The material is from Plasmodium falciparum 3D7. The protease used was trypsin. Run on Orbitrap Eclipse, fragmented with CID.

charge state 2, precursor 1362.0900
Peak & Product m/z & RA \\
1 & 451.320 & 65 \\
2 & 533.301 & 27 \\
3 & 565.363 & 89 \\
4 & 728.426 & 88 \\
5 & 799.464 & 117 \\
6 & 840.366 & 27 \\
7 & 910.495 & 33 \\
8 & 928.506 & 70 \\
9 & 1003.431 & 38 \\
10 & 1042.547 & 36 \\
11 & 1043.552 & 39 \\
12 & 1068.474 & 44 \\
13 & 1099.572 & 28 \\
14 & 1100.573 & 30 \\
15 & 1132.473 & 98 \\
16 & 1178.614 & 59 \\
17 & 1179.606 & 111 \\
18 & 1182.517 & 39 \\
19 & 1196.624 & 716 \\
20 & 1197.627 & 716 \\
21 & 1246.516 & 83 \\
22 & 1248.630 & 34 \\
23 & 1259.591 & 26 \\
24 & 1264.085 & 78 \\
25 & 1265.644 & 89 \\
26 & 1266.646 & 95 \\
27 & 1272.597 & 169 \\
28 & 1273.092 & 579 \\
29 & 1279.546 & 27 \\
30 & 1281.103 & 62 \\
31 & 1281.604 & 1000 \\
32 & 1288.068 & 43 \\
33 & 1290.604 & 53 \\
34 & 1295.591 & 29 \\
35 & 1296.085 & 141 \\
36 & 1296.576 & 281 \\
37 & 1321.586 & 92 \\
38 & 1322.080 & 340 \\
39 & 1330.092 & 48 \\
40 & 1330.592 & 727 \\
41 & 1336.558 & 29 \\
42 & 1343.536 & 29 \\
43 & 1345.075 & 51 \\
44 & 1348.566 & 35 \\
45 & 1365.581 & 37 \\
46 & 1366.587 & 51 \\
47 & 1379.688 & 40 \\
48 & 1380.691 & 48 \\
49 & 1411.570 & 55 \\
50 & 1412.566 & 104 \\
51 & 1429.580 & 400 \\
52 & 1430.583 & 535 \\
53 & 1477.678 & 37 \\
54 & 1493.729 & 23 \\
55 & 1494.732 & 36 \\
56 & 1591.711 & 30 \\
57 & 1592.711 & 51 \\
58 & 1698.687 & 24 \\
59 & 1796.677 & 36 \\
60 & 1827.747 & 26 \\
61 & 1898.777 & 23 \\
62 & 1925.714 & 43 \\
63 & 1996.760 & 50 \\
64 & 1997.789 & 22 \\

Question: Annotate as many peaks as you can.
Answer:
ion	m/z
y(1)	451.320
b(2)	533.301
y(2)	565.363
y(3)	728.426
y(4)	799.464
b(4)	840.366
y(5)-H2O	910.495
y(5)	928.506
b(5)	1003.431
y(6)	1042.547
y(6) iso1	1043.552
b(6)-CH4SO	1068.474
y(7)	1099.572
y(7) iso1	1100.573
b(6)	1132.473
y(8)-H2O	1178.614
y(8)-NH3	1179.606
b(7)-CH4SO	1182.517
y(8)	1196.624
y(8) iso1	1197.627
b(7)	1246.516
y(9)-H3PO4	1265.644
y(9)-H3PO4 iso1	1266.646
precursor-CH4SO++	1330.092
b(8)-NH3	1343.536
y(10)-H3PO4	1379.688
y(10)-H3PO4 iso1	1380.691
b(9)-H3PO4	1429.580
b(9)-H3PO4 iso1	1430.583
y(10)	1477.678
y(11)-H3PO4	1493.729
y(11)-H3PO4 iso1	1494.732
y(11)	1591.711
y(11) iso1	1592.711

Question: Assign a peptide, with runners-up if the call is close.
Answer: (tmtpro)-NNM(ox)C(cam)YENNS(ph)PGNEAYNK(tmtpro) [secure]

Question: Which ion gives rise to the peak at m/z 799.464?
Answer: The peak at m/z 799.464 comes from y(4), that is, the last 4 residues (AYNK), charge 1+.

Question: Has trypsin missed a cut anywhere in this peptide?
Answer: Zero missed sites.

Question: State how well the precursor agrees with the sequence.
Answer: The computed m/z is 1362.0898; the error is therefore +0.2 ppm.

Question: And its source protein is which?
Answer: Replication protein A1, large subunit (PF3D7_0409600, Q9U0J0), residues 385 to 401.